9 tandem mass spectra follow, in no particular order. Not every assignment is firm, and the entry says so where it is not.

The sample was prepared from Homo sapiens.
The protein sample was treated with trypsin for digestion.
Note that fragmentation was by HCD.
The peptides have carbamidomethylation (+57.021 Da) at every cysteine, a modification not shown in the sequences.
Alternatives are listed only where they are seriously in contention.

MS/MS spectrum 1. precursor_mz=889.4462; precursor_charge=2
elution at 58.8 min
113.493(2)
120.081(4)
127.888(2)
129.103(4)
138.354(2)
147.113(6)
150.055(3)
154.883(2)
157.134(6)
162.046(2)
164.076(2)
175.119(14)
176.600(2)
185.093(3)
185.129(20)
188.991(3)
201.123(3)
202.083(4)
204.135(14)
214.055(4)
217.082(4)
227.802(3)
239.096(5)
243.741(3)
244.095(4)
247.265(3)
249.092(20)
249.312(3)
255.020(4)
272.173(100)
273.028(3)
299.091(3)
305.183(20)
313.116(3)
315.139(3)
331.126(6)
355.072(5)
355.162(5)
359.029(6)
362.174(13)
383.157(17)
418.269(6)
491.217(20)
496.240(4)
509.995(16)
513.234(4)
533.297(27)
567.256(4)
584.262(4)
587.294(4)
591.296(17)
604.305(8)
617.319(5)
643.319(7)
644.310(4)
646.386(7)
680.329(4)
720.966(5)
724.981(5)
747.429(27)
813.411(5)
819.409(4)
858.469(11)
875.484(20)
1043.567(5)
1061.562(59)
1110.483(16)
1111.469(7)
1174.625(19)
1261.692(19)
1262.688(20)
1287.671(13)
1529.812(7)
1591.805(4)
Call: LASDESLWQTLDLTGK selected as M+1 - 0.90
Modified residues: none
Chemical formula: C78H125N19O28
Protein's organism: Homo sapiens
Measured neutral mass: 1776.878 Da (M+1 peak)
Fragment matches:
* 129.10 = y1-H2O
* 147.11 = y1
* 157.13 = a2
* 185.13 = b2
* 204.14 = y2
* 305.18 = y3
* 418.27 = y4
* 533.30 = y5
* 646.39 = y6
* 747.43 = y7
* 858.47 = y8-NH3
* 875.48 = y8
* 1043.57 = y9-H2O
* 1061.56 = y9
* 1174.63 = y10
* 1261.69 = y11
* 1262.69 = y11 iso1

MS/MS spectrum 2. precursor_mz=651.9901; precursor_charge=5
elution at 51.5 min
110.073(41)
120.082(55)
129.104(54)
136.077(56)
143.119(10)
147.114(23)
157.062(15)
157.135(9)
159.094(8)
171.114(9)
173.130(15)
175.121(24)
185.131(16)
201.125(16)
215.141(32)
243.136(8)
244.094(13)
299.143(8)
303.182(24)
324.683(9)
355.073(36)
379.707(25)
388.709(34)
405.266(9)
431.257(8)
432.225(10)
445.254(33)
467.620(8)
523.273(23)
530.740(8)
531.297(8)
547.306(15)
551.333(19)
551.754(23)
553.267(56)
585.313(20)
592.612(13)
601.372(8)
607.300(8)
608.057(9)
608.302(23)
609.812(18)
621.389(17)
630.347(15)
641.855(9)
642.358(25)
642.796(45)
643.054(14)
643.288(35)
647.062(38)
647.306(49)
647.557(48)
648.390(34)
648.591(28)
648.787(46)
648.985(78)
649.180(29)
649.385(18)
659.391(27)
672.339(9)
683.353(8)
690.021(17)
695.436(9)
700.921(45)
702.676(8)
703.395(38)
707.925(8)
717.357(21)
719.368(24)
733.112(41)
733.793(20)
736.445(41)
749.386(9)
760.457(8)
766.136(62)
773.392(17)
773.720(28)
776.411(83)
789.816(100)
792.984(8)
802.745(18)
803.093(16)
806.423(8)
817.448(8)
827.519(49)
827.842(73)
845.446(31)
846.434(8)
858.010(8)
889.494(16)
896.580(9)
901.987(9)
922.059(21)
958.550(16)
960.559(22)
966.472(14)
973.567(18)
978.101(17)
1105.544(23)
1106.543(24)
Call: AFRTATQLAVNKIKEIAVTVKKADKVEQR - 0.99
Modified residues: none
Chemical formula: C144H251N43O42
Protein's organism: Homo sapiens
Measured neutral mass: 3254.914 Da
Fragment matches:
* 120.08 = immonium F
* 175.12 = y1
* 303.18 = y2
* 324.68 = b6²⁺
* 379.71 = b7-H2O²⁺
* 388.71 = b7²⁺
* 432.23 = y3
* 445.25 = b8²⁺
* 467.62 = y12³⁺
* 531.30 = y4
* 547.31 = b5
* 551.33 = y9²⁺
* 630.35 = b6-H2O
* 642.36 = y5-NH3
* 648.39 = precursor-H2O⁵⁺
* 648.59 = precursor-NH3⁵⁺
* 648.79 = precursor-NH3⁵⁺ iso1
* 648.99 = precursor-NH3⁵⁺ iso2
* 649.18 = precursor-NH3⁵⁺ iso3
* 659.39 = y5
* 700.92 = y12²⁺
* 707.93 = b13²⁺
* 733.11 = y19³⁺
* 736.45 = y13²⁺
* 766.14 = y20³⁺
* 776.41 = b7
* 789.82 = y21³⁺
* 792.98 = y14²⁺
* 827.52 = y22³⁺
* 845.45 = y7
* 889.49 = b8
* 973.57 = y8
* 978.10 = y17²⁺

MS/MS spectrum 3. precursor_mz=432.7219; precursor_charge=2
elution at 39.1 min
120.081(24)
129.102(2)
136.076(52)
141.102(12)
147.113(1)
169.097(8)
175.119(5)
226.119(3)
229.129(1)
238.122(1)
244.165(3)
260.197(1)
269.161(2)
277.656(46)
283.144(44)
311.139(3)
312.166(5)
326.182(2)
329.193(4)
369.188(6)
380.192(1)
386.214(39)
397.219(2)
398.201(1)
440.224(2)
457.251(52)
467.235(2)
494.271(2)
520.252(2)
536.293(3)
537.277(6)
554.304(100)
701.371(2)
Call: YFPAGPGR - 0.99
Modified residues: none
Chemical formula: C41H57N11O10
Protein's organism: Homo sapiens
Measured neutral mass: 863.429 Da
Fragment matches:
* 120.08 = immonium F
* 136.08 = immonium Y
* 141.10 = internal-PA-CO
* 169.10 = internal-PA
* 175.12 = y1
* 226.12 = internal-PAG
* 229.13 = y5²⁺
* 277.66 = y6²⁺
* 283.14 = a2
* 311.14 = b2
* 312.17 = y3-NH3
* 329.19 = y3
* 369.19 = y4-NH3
* 380.19 = a3
* 386.21 = y4
* 440.22 = y5-NH3
* 457.25 = y5
* 537.28 = y6-NH3
* 554.30 = y6
* 701.37 = y7

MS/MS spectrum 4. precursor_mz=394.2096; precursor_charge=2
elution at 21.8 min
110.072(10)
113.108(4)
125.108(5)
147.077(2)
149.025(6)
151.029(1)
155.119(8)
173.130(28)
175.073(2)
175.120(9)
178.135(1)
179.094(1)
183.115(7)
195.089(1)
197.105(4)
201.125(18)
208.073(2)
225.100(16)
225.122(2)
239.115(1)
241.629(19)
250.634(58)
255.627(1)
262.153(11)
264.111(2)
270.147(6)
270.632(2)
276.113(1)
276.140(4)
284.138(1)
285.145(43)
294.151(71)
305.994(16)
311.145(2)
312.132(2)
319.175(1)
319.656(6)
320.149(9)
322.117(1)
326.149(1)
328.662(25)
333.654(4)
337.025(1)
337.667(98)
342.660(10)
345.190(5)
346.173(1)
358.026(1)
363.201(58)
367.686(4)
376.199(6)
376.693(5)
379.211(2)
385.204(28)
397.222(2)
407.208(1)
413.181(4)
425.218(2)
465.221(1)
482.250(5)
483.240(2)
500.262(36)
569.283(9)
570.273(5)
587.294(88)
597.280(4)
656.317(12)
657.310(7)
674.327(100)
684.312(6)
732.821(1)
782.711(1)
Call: LSSHTSR - 0.99
Modified residues: none
Chemical formula: C31H54N12O12
Protein's organism: Homo sapiens
Measured neutral mass: 786.405 Da
Fragment matches:
* 110.07 = immonium H
* 147.08 = internal-SS-CO
* 173.13 = a2
* 175.07 = internal-SS
* 175.12 = y1
* 183.12 = b2-H2O
* 197.11 = internal-SH-CO
* 201.13 = b2
* 225.10 = internal-SH
* 239.12 = internal-HT
* 241.63 = y4-H2O²⁺
* 250.63 = y4²⁺
* 262.15 = y2
* 270.15 = b3-H2O
* 285.15 = y5-H2O²⁺
* 294.15 = y5²⁺
* 312.13 = internal-SSH
* 326.15 = internal-SHT
* 328.66 = y6-H2O²⁺
* 337.67 = y6²⁺
* 345.19 = y3-H2O
* 346.17 = y3-NH3
* 363.20 = y3
* 385.20 = precursor-H2O²⁺
* 397.22 = a4
* 407.21 = b4-H2O
* 413.18 = internal-SSHT
* 425.22 = b4
* 482.25 = y4-H2O
* 483.24 = y4-NH3
* 500.26 = y4
* 569.28 = y5-H2O
* 570.27 = y5-NH3
* 587.29 = y5
* 656.32 = y6-H2O
* 674.33 = y6

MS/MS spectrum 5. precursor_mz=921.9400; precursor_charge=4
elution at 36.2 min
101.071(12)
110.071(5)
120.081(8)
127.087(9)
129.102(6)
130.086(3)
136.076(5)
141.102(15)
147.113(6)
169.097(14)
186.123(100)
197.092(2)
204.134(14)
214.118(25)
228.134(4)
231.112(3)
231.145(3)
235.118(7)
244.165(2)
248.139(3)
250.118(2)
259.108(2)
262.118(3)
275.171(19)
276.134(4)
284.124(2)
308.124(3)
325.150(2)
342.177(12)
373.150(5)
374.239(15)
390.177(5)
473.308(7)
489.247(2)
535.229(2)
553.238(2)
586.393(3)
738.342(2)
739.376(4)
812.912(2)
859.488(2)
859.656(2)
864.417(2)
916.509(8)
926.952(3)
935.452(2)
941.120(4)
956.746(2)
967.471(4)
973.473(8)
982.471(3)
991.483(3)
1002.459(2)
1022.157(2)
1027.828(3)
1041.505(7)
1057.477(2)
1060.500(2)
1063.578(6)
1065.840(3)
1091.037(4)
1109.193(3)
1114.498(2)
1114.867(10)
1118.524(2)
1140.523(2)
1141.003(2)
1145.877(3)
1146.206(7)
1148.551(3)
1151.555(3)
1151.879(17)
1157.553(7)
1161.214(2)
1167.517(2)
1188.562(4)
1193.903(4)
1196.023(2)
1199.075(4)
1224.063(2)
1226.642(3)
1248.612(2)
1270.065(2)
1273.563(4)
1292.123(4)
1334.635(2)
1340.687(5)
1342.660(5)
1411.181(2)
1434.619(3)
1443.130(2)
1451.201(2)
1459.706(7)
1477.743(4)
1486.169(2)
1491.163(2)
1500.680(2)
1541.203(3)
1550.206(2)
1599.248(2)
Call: NVQFN(deam)YPHTSVTDVTQNNFHNYFGGSEIVVAGK - 0.50; or NVQFNYPHTSVTDVTQNNFHNYFGGSEIVVAGK selected as M+1 - 0.45
A deamidated peptide is hard to tell from a heavier isotope of the unmodified one.
Protein's organism: Homo sapiens
Measured neutral mass: 3683.731 Da
Fragment matches (top candidate):
* 101.07 = immonium Q
* 110.07 = immonium H
* 120.08 = immonium F
* 129.10 = y1-H2O
* 130.09 = y1-NH3
* 136.08 = immonium Y
* 147.11 = y1
* 186.12 = a2
* 197.09 = b2-NH3
* 204.13 = y2
* 214.12 = b2
* 228.13 = internal-VQ
* 235.12 = internal-PH
* 248.14 = internal-QF-CO
* 262.12 = internal-NF
* 275.17 = y3
* 276.13 = internal-QF
* 325.15 = b3-NH3
* 342.18 = b3
* 374.24 = y4
* 473.31 = y5
* 489.25 = b4
* 586.39 = y6
* 739.38 = y14²⁺
* 812.91 = y15²⁺
* 859.49 = y9
* 916.51 = y10
* 926.95 = y17²⁺
* 941.12 = y26³⁺
* 973.47 = y27³⁺
* 982.47 = y18-NH3²⁺
* 1027.83 = y28³⁺
* 1041.51 = y19²⁺
* 1063.58 = y11
* 1091.04 = y20²⁺
* 1148.55 = y21²⁺
* 1161.21 = b31³⁺
* 1199.08 = y22²⁺
* 1226.64 = y12
* 1248.61 = y23²⁺
* 1292.12 = y24²⁺
* 1340.69 = y13
* 1342.66 = y25²⁺
* 1411.18 = y26²⁺
* 1451.20 = y27-NH3²⁺
* 1459.71 = y27²⁺
* 1477.74 = y14

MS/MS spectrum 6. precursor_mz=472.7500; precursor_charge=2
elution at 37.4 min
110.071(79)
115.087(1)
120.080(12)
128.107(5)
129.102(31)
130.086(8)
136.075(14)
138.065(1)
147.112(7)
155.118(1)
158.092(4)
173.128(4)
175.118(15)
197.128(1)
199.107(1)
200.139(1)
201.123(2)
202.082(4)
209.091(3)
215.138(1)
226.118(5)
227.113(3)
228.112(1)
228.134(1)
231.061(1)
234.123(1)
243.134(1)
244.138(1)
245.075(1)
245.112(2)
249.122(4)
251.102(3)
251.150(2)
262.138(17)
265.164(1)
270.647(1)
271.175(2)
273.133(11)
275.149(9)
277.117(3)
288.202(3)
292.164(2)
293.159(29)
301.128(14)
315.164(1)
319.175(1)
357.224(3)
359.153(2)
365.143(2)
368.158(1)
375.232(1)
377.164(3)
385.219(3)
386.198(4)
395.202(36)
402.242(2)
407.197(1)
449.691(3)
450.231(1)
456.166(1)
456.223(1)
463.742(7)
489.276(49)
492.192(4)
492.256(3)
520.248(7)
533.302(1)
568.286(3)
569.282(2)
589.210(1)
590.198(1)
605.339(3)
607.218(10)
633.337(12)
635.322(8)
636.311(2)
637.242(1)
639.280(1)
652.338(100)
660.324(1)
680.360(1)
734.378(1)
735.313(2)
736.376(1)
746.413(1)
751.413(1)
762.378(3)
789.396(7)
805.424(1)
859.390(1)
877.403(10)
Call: (ac)-LHYSNIR - 0.99
Modified residues: acetylation on the N-terminus
Chemical formula: C42H65N13O12
Protein's organism: Homo sapiens
Measured neutral mass: 943.485 Da
Fragment matches:
* 110.07 = immonium H
* 128.11 = a1
* 136.08 = immonium Y
* 158.09 = y1-NH3
* 175.12 = y1
* 200.14 = internal-NI-CO
* 202.08 = internal-SN
* 228.13 = internal-NI
* 251.10 = internal-YS
* 265.16 = a2
* 271.18 = y2-NH3
* 273.13 = internal-HY-CO
* 275.15 = b2-H2O
* 288.20 = y2
* 293.16 = b2
* 301.13 = internal-HY
* 315.16 = internal-SNI
* 365.14 = internal-YSN
* 385.22 = y3-NH3
* 386.20 = y6-H2O²⁺
* 395.20 = y6²⁺
* 402.24 = y3
* 456.22 = b3
* 463.74 = precursor-H2O²⁺
* 489.28 = y4
* 639.28 = b5-H2O
* 652.34 = y5
* 789.40 = y6

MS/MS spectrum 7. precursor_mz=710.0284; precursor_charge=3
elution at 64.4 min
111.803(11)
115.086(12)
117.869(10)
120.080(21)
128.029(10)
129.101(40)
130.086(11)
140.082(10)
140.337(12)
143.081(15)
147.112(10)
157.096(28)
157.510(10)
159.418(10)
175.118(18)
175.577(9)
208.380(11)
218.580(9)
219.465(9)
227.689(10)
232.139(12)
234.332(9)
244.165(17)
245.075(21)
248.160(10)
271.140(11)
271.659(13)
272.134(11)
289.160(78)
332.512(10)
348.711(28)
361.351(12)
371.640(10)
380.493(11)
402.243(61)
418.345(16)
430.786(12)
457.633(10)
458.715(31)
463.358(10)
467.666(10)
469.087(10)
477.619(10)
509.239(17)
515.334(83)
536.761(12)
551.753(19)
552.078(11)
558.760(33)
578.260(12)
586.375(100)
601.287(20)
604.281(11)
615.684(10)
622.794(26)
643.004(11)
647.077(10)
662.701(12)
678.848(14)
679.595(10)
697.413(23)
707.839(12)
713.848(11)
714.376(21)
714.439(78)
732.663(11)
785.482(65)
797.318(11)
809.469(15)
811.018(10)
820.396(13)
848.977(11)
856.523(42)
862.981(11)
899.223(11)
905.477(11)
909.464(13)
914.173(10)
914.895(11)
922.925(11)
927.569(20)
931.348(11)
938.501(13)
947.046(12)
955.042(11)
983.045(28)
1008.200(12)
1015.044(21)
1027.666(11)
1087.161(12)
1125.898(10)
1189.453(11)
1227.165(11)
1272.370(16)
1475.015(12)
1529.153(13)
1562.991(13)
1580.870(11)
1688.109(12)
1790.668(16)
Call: VGPSAM(ox)RLEDEAAAQALIGGR - 0.99
Modified residues: oxidation on M6
Chemical formula: C88H150N28O31S
Protein's organism: Homo sapiens
Measured neutral mass: 2127.063 Da
Fragment matches:
* 129.10 = a2
* 157.10 = b2
* 175.12 = y1
* 232.14 = y2
* 271.14 = internal-AAQ
* 272.13 = y3-NH3
* 289.16 = y3
* 402.24 = y4
* 515.33 = y5
* 536.76 = b10²⁺
* 586.38 = y6
* 601.29 = b11²⁺
* 697.41 = y7-NH3
* 707.84 = b14²⁺
* 714.44 = y7
* 785.48 = y8

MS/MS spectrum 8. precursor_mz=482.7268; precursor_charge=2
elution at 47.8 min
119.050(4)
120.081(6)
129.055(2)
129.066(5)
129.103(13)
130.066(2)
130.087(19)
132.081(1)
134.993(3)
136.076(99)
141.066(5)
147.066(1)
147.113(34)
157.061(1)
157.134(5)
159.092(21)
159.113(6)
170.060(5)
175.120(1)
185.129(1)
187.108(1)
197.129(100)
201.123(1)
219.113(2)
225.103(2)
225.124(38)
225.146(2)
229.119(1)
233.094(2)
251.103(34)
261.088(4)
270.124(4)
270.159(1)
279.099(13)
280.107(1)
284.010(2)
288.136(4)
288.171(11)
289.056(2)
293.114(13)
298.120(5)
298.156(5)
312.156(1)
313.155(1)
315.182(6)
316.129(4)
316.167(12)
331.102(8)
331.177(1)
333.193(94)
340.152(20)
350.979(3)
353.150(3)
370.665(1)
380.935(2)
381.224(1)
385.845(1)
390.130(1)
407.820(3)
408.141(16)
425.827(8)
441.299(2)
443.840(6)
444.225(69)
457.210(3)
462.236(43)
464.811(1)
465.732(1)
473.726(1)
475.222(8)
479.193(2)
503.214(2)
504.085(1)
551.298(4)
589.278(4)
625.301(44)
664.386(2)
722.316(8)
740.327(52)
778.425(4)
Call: (pyro)-QLDYEWK - 0.98
Modified residues: cyclisation to pyroglutamate on the N-terminus
Chemical formula: C46H61N9O14
Protein's organism: Homo sapiens
Measured neutral mass: 963.439 Da
Fragment matches:
* 129.10 = y1-H2O
* 130.09 = y1-NH3
* 136.08 = immonium Y
* 147.11 = y1
* 159.09 = immonium W
* 197.13 = a2
* 201.12 = internal-LD-CO
* 225.12 = b2
* 229.12 = internal-LD
* 251.10 = internal-DY-CO
* 279.10 = internal-DY
* 288.14 = internal-EW-CO
* 293.11 = internal-YE
* 298.12 = internal-EW-H2O
* 312.16 = a3
* 313.16 = y4²⁺
* 315.18 = y2-H2O
* 316.13 = internal-EW
* 316.17 = y2-NH3
* 333.19 = y2
* 340.15 = b3
* 370.67 = y5²⁺
* 390.13 = internal-DYE-H2O
* 408.14 = internal-DYE
* 444.23 = y3-H2O
* 462.24 = y3
* 475.22 = a4
* 479.19 = internal-YEW
* 503.21 = b4
* 625.30 = y4
* 722.32 = y5-H2O
* 740.33 = y5

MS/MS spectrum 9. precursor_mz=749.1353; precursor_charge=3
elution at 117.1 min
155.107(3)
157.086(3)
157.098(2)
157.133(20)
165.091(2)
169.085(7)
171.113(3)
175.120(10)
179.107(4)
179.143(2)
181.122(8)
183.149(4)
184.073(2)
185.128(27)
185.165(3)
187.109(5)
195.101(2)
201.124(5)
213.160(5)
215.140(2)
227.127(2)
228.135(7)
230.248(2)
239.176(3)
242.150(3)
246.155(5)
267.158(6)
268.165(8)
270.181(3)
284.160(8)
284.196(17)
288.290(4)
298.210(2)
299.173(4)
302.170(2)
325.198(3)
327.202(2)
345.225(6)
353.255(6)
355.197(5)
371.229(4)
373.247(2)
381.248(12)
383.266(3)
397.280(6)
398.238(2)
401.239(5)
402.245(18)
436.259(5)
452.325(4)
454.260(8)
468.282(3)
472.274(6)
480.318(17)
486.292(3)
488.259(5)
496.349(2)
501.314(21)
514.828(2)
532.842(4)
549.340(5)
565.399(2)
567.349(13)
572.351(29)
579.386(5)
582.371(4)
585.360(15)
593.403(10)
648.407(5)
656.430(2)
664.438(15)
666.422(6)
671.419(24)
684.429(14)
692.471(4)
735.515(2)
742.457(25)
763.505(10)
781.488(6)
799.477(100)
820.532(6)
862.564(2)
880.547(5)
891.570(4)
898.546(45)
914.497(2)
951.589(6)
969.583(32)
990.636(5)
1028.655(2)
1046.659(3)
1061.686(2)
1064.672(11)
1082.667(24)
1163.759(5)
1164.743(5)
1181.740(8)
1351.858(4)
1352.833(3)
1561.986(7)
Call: ALVSTLVPLGLVLAVGAVAVGVAR - 0.99
Modified residues: none
Chemical formula: C104H185N27O27
Protein's organism: Homo sapiens
Measured neutral mass: 2244.384 Da
Fragment matches:
* 157.10 = internal-VG
* 157.13 = a2
* 171.11 = internal-LG
* 175.12 = y1
* 185.13 = b2
* 185.17 = internal-LV-CO
* 187.11 = internal-VS
* 213.16 = internal-LV
* 215.14 = internal-TL
* 228.14 = internal-AVG
* 242.15 = internal-AVA
* 246.16 = y2
* 268.17 = internal-PLG
* 270.18 = internal-GLV
* 284.16 = internal-STL-H2O
* 284.20 = b3
* 299.17 = internal-AVGA
* 302.17 = internal-STL
* 327.20 = internal-VGAV
* 345.23 = y3
* 371.23 = b4
* 381.25 = internal-PLGL
* 383.27 = internal-LGLV
* 397.28 = internal-LVLA
* 401.24 = internal-LVST
* 402.25 = y4
* 472.27 = b5
* 480.32 = internal-PLGLV
* 501.31 = y5
* 567.35 = b6-H2O
* 572.35 = y6
* 585.36 = b6
* 593.40 = internal-PLGLVL
* 656.43 = a7
* 666.42 = b7-H2O
* 671.42 = y7
* 684.43 = b7
* 742.46 = y8
* 781.49 = b8
* 799.48 = y9
* 898.55 = y10
* 951.59 = b10
* 969.58 = y11
* 1046.66 = b11-H2O
* 1064.67 = b11
* 1082.67 = y12
* 1181.74 = y13
* 1561.99 = y17